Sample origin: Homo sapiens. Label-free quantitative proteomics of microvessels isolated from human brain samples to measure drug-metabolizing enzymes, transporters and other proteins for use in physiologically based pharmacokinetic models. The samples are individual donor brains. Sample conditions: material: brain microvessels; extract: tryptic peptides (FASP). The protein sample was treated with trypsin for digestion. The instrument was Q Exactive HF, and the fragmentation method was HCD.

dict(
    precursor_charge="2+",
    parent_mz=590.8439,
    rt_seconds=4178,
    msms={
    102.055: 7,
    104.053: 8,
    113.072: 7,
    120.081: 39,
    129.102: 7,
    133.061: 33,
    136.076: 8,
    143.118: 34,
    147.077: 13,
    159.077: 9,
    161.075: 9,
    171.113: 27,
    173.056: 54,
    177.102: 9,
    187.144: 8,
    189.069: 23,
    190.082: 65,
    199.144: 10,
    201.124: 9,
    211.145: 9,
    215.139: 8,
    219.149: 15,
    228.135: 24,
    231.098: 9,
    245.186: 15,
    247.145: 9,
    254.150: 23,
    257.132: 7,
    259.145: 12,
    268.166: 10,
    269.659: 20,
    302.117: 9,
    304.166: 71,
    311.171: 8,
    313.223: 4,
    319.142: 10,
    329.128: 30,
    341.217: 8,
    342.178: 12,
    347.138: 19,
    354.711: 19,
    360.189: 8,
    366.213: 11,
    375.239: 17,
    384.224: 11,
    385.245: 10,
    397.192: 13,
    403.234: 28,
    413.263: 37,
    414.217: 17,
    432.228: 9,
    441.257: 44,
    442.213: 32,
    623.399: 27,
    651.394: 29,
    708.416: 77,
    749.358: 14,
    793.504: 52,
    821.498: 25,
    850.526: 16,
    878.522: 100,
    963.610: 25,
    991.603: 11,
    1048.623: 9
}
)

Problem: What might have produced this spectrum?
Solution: RGGAVPIGIGIGN - firm

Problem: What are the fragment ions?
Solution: 133.06 [y1]; 190.08 [y2]; 360.19 [y4]; 441.26 [b5]; 269.66 [b6++]; 651.39 [b7]; 708.42 [b8]; 354.71 [b8++]; 821.50 [b9]; 878.52 [b10]; 991.60 [b11]; 1048.62 [b12]; 173.06 [y2-NH3]; 342.18 [y4-H2O]; 413.26 [a5]; 623.40 [a7]; 793.50 [a9]; 850.53 [a10]; 963.61 [a11]; 228.14 [int(GAV)]; 268.17 [int(AVP)]; 341.22 [int(IGIG)]

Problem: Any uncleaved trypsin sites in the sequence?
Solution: 1; cleavage was missed after R1.